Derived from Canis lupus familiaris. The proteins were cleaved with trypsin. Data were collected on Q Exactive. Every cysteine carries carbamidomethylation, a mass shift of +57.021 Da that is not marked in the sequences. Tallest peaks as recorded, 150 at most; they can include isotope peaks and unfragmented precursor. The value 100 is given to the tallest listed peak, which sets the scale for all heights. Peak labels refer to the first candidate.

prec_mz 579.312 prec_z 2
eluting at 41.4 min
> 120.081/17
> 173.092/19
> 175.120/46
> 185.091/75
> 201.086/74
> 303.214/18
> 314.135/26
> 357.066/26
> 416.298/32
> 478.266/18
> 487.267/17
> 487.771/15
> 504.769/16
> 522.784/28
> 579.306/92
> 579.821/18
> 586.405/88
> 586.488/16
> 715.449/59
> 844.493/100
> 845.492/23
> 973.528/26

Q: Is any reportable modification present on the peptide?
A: Yes, the following: acetylation on the N-terminus.

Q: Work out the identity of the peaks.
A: 175.120 -> y1+; 303.214 -> y2+; 416.298 -> y3+; 586.405 -> y5+; 715.449 -> y6+; 844.493 -> y7+; 973.528 -> y8+; 487.267 -> y8++; 522.784 -> y9++; 185.091 -> b2+; 314.135 -> b3+; 478.266 -> y8-H2O++; 173.092 -> int AE-CO; 201.086 -> int AE; 487.771 -> y8++ isotope; 845.492 -> y7+ isotope

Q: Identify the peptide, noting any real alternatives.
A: (+42.01)-AAEEEGLLKR (near certain)

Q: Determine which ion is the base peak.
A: The annotation at m/z 844.493 is y7+, which stands for the last 7 residues (EEGLLKR), charge 1+.

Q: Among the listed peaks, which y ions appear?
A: y1, y2, y3, y5, y6, y7, y8 and y9.